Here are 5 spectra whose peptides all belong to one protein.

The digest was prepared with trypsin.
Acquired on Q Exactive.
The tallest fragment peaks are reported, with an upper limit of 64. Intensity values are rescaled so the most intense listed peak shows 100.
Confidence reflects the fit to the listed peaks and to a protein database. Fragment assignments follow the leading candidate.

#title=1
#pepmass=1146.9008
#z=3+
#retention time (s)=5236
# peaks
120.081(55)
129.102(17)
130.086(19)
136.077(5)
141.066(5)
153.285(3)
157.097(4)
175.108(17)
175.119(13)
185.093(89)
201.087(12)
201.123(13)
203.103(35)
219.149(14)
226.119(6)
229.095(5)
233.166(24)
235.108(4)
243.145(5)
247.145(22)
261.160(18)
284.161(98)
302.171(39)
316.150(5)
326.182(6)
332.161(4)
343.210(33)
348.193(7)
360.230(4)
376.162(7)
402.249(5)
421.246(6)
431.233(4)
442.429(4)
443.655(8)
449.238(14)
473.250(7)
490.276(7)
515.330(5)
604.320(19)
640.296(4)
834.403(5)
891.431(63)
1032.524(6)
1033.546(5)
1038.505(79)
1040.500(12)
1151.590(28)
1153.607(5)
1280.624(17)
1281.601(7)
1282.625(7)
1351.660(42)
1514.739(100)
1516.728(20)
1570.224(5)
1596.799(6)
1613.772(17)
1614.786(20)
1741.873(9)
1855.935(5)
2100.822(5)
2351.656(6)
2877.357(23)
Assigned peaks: imm F at 120.081 | imm Y at 136.077 | a(2) at 175.108 | y(1) at 175.119 | b(2)-18 at 185.093 | internal AE at 201.087 | internal TV at 201.123 | b(2) at 203.103 | internal VF-28 at 219.149 | internal NN at 229.095 | internal FL-28 at 233.166 | internal YA at 235.108 | internal NK at 243.145 | internal VF at 247.145 | internal FL at 261.160 | b(3)-18 at 284.161 | b(3) at 302.171 | internal LSD at 316.150 | y(3)-17 at 326.182 | y(3) at 343.210 | internal TVF at 348.193 | internal VFL at 360.230 | internal NNF at 376.162 | a(4) at 421.246 | b(4)-18 at 431.233 | b(4) at 449.238 | y(4)-17 at 473.250 | y(4) at 490.276 | y(5) at 604.320 | y(7) at 834.403 | y(8) at 891.431 | y(9) at 1038.505 | y(10) at 1151.590 | y(11) at 1280.624 | y(22)^2+ at 1281.601 | y(12) at 1351.660 | y(13) at 1514.739 | y(14)-17 at 1596.799 | y(14) at 1613.772 | y(14) M+1 at 1614.786 | y(15) at 1741.873 | y(16) at 1855.935 | y(25) at 2877.357
Putative peptide: TTVFLSDINNFAEMNKVYAEIFGTENFPAR (0.99)

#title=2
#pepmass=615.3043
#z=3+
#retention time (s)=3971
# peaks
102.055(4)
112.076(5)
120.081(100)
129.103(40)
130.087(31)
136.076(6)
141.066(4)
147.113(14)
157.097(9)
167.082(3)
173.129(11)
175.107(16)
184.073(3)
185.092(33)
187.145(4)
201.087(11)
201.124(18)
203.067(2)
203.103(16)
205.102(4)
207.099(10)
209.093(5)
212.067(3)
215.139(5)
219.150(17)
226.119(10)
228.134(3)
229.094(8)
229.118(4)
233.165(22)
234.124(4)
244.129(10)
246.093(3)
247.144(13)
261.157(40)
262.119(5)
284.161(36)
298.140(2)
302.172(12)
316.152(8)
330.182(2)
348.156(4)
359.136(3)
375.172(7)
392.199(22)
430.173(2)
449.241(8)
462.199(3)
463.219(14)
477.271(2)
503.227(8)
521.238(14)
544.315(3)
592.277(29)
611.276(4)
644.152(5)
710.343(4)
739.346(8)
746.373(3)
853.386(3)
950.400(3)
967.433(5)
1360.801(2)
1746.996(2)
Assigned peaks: imm E at 102.055 | imm F at 120.081 | y(1)-18 at 129.103 | y(1)-17 at 130.087 | y(1) at 147.113 | internal TV-28 at 173.129 | a(2) at 175.107 | b(2)-18 at 185.092 | internal AE at 201.087 | internal TV at 201.124 | internal SD at 203.067 | b(2) at 203.103 | internal VF-28 at 219.150 | internal IN at 228.134 | internal NN at 229.094 | internal DI at 229.118 | internal NF-28 at 234.124 | y(2)-17 at 244.129 | internal MN at 246.093 | internal VF at 247.144 | y(2) at 261.157 | internal NF at 262.119 | b(3)-18 at 284.161 | internal LSD-18 at 298.140 | b(3) at 302.172 | internal LSD at 316.152 | internal FAE at 348.156 | y(3)-17 at 375.172 | y(3) at 392.199 | b(4) at 449.241 | internal NFAE at 462.199 | internal FLSD at 463.219 | y(4)-18 at 503.227 | y(4) at 521.238 | b(5)-18 at 544.315 | y(5) at 592.277 | y(6) at 739.346 | b(7)-18 at 746.373 | y(7) at 853.386 | y(8)-17 at 950.400 | y(8) at 967.433
Putative peptide: TTVFLSDINNFAEMNK (0.99)

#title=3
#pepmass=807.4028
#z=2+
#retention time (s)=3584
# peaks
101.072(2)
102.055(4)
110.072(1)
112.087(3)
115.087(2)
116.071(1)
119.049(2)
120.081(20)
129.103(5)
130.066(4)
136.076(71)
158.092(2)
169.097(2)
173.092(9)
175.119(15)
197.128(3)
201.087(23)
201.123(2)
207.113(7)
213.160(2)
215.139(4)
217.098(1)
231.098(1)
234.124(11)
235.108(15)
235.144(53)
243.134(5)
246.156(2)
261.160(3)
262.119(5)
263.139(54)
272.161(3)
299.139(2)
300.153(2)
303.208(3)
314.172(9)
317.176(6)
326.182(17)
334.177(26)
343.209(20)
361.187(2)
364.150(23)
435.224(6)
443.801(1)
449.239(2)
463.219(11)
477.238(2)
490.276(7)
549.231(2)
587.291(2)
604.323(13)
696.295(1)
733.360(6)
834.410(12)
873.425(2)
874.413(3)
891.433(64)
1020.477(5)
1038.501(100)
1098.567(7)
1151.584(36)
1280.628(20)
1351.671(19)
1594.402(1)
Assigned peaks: imm E at 102.055 | imm R-17 at 112.087 | imm F at 120.081 | imm Y at 136.076 | y(1)-17 at 158.092 | internal PA at 169.097 | internal AE-28 at 173.092 | y(1) at 175.119 | internal AE at 201.087 | internal YA-28 at 207.113 | internal EI-28 at 215.139 | internal TE at 231.098 | internal NF-28 at 234.124 | internal YA at 235.108 | a(2) at 235.144 | internal EI at 243.134 | y(2) at 246.156 | internal IF at 261.160 | internal NF at 262.119 | b(2) at 263.139 | internal AEI at 314.172 | y(3)-17 at 326.182 | b(3) at 334.177 | y(3) at 343.209 | internal YAE at 364.150 | a(4) at 435.224 | b(4) at 463.219 | internal YAEI at 477.238 | y(4) at 490.276 | y(5)-17 at 587.291 | y(5) at 604.323 | y(6) at 733.360 | y(7) at 834.410 | y(8)-18 at 873.425 | y(8)-17 at 874.413 | y(8) at 891.433 | y(9) at 1038.501 | y(10) at 1151.584 | y(11) at 1280.628 | y(12) at 1351.671
Putative peptide: VYAEIFGTENFPAR (0.99)

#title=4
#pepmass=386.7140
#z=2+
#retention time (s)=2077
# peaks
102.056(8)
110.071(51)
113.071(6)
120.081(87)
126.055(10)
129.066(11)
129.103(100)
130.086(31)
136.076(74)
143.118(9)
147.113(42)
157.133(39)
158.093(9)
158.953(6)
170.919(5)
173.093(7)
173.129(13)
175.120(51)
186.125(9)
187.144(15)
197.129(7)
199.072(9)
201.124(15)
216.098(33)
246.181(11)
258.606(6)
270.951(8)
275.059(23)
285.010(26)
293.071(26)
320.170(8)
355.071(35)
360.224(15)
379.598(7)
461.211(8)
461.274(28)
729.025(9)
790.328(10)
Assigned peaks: y(1)-18 at 129.103 | y(1)-17 at 130.086 | y(1) at 147.113 | b(2) at 199.072 | y(2) at 246.181 | y(3) at 360.224 | y(4) at 461.274
Putative peptide: [Gln->pyro-Glu]-QSLTNVK (0.99)

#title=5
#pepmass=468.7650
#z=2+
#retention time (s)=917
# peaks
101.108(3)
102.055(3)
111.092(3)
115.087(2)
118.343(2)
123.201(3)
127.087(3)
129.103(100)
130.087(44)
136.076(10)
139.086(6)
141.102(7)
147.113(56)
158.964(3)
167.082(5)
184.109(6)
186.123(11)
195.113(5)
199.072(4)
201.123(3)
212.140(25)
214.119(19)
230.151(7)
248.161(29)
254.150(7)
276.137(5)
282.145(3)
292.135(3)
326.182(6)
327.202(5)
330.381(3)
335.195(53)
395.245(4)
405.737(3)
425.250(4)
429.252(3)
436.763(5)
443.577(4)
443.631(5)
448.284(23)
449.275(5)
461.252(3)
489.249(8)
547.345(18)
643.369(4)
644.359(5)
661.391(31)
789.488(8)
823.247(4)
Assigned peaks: imm K at 101.108 | y(1)-18 at 129.103 | y(1)-17 at 130.087 | y(1) at 147.113 | internal NV-28 at 186.123 | internal IS at 201.123 | b(2)-64 at 212.140 | internal NV at 214.119 | y(2)-18 at 230.151 | y(2) at 248.161 | b(2) at 276.137 | b(3)-64 at 326.182 | internal NVI at 327.202 | y(3) at 335.195 | y(7)^2+ at 395.245 | b(4)-64 at 425.250 | prec-64^2+ at 436.763 | y(4) at 448.284 | a(4) at 461.252 | b(4) at 489.249 | y(5) at 547.345 | y(6)-18 at 643.369 | y(6)-17 at 644.359 | y(6) at 661.391 | y(7) at 789.488
Putative peptide: M[Oxidation]KNVISTK (0.99)

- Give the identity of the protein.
  Ketoacid-binding protein (yjgF, A0A0B7GPA7, Treponema phagedenis).

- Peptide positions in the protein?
  MKNVISTK (1-8), QSLTNVK (53-59), TTVFLSDINNFAEMNK (75-90), TTVFLSDINNFAEMNKVYAEIFGTENFPAR (75-104), VYAEIFGTENFPAR (91-104).

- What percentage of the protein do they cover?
  45/126 residues (36%).